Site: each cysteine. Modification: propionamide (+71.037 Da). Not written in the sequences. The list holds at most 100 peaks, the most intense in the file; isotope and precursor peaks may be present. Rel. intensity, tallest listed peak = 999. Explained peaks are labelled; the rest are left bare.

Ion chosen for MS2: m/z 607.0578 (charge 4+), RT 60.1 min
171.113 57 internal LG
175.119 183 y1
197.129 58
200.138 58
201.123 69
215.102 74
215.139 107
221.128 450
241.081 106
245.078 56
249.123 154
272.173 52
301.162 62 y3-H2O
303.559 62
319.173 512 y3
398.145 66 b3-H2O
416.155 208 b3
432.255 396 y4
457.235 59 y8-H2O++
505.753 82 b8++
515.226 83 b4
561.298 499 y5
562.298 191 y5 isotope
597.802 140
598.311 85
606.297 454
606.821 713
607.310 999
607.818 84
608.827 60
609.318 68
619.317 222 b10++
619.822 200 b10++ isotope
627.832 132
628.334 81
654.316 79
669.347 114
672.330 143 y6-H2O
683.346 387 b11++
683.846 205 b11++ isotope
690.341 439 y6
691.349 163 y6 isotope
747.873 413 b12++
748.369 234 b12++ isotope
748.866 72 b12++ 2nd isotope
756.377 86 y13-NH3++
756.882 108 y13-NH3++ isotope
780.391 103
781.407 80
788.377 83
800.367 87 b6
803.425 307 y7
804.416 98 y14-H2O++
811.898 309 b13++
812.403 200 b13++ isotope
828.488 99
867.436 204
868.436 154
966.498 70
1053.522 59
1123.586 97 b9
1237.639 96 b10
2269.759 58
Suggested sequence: DYHVERPLLNQEQLEELGSR
Posterior probability: 99%
PTMs: none | Chemical formula: C104H165N31O36 | Precursor error: -0.5 ppm | Share of listed intensity explained: 55% | Bonds covered: 14 of 19 | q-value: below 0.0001 | Protein's organism: Bos taurus | Precursor neutral mass: 2424.202 Da

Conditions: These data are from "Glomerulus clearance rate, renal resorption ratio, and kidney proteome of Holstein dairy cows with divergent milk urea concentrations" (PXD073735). The biological material was derived from Bos taurus. Conditions of this sample: strain: German Holstein; material: kidney cortex and medulla; medium: total mixed ration, 15% crude protein. Peptides were produced with trypsin as the protease. Spectra from Q Exactive HF.